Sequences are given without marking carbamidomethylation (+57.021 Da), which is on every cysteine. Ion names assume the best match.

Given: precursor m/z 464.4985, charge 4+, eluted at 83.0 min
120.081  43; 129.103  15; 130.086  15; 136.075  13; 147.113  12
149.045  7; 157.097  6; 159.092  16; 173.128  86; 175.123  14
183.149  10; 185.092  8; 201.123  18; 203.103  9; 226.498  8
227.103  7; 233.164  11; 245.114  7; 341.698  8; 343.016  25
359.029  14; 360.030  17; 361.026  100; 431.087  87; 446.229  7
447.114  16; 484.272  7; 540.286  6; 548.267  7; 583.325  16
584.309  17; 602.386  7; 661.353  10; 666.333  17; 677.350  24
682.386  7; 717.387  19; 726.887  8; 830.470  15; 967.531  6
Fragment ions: 159.092: immonium W, 173.128: a2, 201.123: b2, 484.272: y8^2, 584.309: y10^2, 677.350: y11^2, 717.387: y6, 726.887: y12^2, 830.470: y7, 967.531: y8
Ranked matches:
- SLTTVWAEHLGDELKR [0.90]
Modified residues: none | Monoisotopic mass: 1853.9636 Da | Error: +0.7 ppm | Bond coverage: 7 of 15 | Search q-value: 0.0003 | Precursor neutral mass: 1853.965 Da

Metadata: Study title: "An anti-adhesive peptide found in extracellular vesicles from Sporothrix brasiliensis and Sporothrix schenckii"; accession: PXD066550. Sample source (organism): Sporothrix sp. Digestion enzyme: trypsin. Acquisition: HCD on Orbitrap Exploris 480.